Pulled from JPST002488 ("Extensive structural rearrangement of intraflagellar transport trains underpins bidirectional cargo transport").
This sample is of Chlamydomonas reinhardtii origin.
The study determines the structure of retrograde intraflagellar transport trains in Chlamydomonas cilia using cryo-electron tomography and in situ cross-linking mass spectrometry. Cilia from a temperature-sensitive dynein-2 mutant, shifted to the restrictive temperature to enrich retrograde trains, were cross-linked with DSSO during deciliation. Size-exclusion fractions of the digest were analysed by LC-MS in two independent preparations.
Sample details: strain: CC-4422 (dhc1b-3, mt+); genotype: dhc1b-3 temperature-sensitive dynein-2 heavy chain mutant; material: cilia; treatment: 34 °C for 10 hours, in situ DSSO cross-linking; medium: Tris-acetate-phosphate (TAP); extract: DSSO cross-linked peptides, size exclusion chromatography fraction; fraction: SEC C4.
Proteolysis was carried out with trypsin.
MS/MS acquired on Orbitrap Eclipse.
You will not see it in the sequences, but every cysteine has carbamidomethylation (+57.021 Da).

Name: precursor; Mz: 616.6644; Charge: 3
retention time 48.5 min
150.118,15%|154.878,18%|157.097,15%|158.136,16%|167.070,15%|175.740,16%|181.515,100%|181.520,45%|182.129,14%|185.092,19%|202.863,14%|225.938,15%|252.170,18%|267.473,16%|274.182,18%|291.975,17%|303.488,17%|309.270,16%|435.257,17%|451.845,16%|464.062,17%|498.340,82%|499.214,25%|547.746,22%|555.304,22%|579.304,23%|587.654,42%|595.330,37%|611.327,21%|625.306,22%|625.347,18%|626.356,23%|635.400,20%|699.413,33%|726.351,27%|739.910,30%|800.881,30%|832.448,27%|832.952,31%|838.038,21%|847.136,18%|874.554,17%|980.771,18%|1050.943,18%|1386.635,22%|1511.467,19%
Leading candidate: SPGQEVLM[+15.9949]QQVHPLRI [good, 90%]
Chemical formula: C80H134N24O24S; Calculated mass: 1846.9724 Da; Precursor mass error: -0.5 ppm; Intensity explained: 31%; Backbone bonds with an ion: 6 of 15; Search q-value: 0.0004; Source protein: Protein kinase domain-containing protein (CHLRE_02g113600v5, A0A2K3E377); Protein's organism: Chlamydomonas reinhardtii; Precursor neutral mass: 1846.971 Da; Stretches of unproven order: G3-Q4, V6-V11, P13-I16
Marked peaks:
498.340: y4
635.400: y5 +H
739.910: y12++
832.448: y14++ +GQ
555.304: y14+++
587.654: y15+++ +P
185.092: b2 +SP
499.214: b5 +GQE
157.097: a2
595.330: precursor-CH4SO+++
832.952: y14++ iso1